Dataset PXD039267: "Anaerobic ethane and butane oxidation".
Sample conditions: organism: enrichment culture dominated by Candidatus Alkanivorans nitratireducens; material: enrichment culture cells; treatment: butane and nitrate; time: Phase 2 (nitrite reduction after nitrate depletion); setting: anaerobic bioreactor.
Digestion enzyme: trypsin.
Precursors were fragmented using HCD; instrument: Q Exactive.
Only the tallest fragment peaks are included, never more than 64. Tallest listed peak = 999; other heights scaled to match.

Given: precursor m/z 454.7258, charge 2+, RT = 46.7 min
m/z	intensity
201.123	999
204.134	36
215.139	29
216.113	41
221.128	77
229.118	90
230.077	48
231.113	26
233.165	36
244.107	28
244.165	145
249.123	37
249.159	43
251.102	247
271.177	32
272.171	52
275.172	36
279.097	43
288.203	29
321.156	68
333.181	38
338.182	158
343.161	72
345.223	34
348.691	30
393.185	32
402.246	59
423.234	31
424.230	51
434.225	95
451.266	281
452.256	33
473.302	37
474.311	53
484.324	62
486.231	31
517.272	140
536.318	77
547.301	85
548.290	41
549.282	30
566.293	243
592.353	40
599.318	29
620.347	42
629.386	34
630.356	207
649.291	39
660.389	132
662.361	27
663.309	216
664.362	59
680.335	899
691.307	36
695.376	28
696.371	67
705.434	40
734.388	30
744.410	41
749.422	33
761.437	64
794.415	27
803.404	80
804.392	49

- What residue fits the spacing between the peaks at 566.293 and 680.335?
  gap=114.042; residue=asparagine (N); residue mass=114.043

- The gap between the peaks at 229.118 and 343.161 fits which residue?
  The residue mass of asparagine (N) is 114.043, which matches the gap of 114.043.

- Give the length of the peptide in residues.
  Its length is 7 residues.

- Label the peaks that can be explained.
  - a2, 201.12
- b2, 229.12
- internal-ND, 230.08
- y2-NH3, 321.16
- y2, 338.18
- b3, 343.16
- y3, 451.27
- y4, 566.29
- y5-NH3, 663.31
- y5, 680.34

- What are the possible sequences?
  DLNDLYR (0.90)

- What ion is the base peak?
  Assignment for m/z 201.123: a2, i.e. the first 2 residues (DL), charge 1+, minus CO.

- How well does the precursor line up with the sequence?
  m/z (calc) = 454.7272; error = -3.2 ppm.

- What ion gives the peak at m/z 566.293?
  Ion: y4. m/z: 566.293. Corresponds to the last 4 residues (DLYR), charge 1+.

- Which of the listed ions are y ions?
  y2, y3, y4 and y5.